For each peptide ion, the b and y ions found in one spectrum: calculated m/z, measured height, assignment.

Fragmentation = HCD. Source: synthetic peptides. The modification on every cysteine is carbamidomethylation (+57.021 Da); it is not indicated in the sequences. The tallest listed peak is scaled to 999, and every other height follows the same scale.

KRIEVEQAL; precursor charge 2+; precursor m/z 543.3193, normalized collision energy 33
132.1019 586 y1
203.1390 594 y2
264.1686 12 b4^2
285.2033 76 b2
313.7029 79 b5^2
331.1976 58 y3
378.2242 218 b6^2
398.2874 41 b3
442.2534 683 b7^2
477.7720 342 b8^2
527.3300 377 b4
626.3984 423 b5
755.4410 999 b6
883.4996 864 b7
954.5367 324 b8
957.5364 14 y8

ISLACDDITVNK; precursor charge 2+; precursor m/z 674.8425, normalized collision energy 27
147.1128 208 y1
201.1234 696 b2
261.1557 413 y2
314.2074 244 b3
360.2242 147 y3
385.2445 219 b4
461.2718 386 y4
482.7238 222 y8^2
518.2424 171 y9^2
545.2752 54 b5
574.3559 129 y5
574.7844 564 y10^2
618.3005 261 y11^2
689.3828 172 y6
775.3291 123 b7
804.4098 446 y7
888.4131 129 b8
964.4404 999 y8
1035.4775 968 y9
1148.5616 366 y10
1235.5936 376 y11

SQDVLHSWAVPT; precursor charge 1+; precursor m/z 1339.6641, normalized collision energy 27
331.1248 8 b3
430.1932 26 b4
543.2773 19 b5
680.3362 168 b6
767.3682 172 b7
797.3940 44 y7
910.4781 12 y8
953.4476 118 b8
1009.5466 10 y9
1024.4846 409 b9
1123.5531 999 b10
1220.6058 14 b11

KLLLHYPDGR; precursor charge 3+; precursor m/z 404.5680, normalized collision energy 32
175.1190 71 y1
222.6137 197 y4^2
232.1404 995 y2
242.1863 21 b2
303.2103 70 b5^2
304.1454 37 y5^2
347.1674 138 y3
355.2704 32 b3
372.6748 245 y6^2
384.7420 4 b6^2
429.2169 66 y7^2
444.2201 999 y4
468.3544 147 b4
485.7589 44 y8^2
542.3009 82 y9^2
605.4133 269 b5
607.2834 420 y5
744.3423 154 y6
768.4767 6 b6
857.4265 64 y7
970.5105 4 y8

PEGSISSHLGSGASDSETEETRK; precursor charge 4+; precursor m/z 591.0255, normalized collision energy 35
147.1128 763 y1
227.1026 743 b2
284.1241 375 b3
331.6770 146 y5^2
371.1561 138 b4
382.2009 380 y6^2
398.1852 480 b8^2
404.2616 294 y3
446.7222 287 y7^2
484.2402 112 b5
490.2382 252 y8^2
533.3042 659 y4
555.2647 375 b12^2
568.5992 129 y16^3
634.2993 164 b14^2
655.2969 270 y12^2
662.3468 787 y5
691.8127 450 b15^2
693.3259 282 y20^3
698.8130 257 y13^2
712.3331 221 y21^3
727.3237 597 y14^2
763.3945 999 y6
783.8657 265 y15^2
795.3632 166 b8
892.4371 230 y7
979.4691 322 y8